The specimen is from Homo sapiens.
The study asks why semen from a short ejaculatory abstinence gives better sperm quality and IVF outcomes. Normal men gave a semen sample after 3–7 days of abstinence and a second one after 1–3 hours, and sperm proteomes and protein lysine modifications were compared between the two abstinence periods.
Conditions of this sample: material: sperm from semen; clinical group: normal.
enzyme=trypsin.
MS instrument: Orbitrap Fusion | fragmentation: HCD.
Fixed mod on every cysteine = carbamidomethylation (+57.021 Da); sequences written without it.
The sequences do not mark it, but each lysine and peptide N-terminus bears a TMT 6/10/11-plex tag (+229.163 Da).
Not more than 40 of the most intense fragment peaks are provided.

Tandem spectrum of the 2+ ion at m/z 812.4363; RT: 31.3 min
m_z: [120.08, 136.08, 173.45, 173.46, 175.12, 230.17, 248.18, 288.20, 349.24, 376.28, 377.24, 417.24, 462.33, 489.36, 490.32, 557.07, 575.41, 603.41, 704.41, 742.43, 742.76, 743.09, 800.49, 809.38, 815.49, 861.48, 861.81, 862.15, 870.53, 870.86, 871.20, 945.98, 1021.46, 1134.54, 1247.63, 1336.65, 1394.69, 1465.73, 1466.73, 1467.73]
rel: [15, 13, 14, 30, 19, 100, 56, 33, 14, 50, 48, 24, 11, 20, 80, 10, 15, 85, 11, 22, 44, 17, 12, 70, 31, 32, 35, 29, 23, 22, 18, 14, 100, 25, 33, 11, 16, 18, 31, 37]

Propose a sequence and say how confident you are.
FLIPDYNDEIR, very high, 99%

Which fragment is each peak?
175.12 y1+ | 288.20 y2+ | 417.24 y3+ | 809.38 y6+ | 1021.46 y8+ | 1134.54 y9+ | 1247.63 y10+ | 377.24 b1+ | 490.32 b2+ | 603.41 b3+ | 815.49 b5+ | 349.24 a1+ | 462.33 a2+ | 575.41 a3+ | 120.08 imm(F) | 136.08 imm(Y) | 230.17 intact tag

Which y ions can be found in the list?
y1, y2, y3, y6, y8, y9 and y10.

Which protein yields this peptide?
KH domain-containing, RNA-binding, signal transduction-associated protein 3 (KHDRBS3, O75525), residues 154 to 164.

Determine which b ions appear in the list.
b1, b2, b3 and b5.

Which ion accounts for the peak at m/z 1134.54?
Identity of m/z 1134.54: y9+ - the last 9 residues (IPDYNDEIR), charge 1+.